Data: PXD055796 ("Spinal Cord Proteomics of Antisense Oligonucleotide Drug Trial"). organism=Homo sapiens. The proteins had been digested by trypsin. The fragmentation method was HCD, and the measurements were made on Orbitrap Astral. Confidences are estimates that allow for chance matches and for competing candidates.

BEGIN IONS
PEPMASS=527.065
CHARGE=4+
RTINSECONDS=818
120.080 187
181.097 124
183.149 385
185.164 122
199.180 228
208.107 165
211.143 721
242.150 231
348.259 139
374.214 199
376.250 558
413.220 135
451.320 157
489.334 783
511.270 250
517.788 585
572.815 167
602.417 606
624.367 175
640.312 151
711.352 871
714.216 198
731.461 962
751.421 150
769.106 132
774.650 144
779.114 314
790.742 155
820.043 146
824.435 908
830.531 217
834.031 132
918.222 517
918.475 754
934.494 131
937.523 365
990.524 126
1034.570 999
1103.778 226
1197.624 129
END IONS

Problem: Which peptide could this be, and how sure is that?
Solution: [TMTpro]-ALIEVLQPLIAEHQAR (prob. 0.99)

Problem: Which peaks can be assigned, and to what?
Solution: {"y9": 1034.570, "b4": 731.461, "y7": 824.435, "y6": 711.352, "b2": 489.334, "internal-PL": 211.143, "b3": 602.417, "y9 2+": 517.788, "b1": 376.250, "internal-PL-CO": 183.149, "y8": 937.523, "y4": 511.270, "internal-LQ": 242.150, "b5": 830.531, "y3": 374.214, "y10-H2O 2+": 572.815, "y5": 640.312, "a1": 348.259}

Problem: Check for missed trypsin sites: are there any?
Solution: It has none.

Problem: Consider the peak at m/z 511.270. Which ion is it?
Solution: That's y4 at m/z 511.270, in other words the last 4 residues (HQAR), charge 1+.

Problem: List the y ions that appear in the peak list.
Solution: y3, y4, y5, y6, y7, y8 and y9.

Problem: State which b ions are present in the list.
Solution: b1, b2, b3, b4 and b5.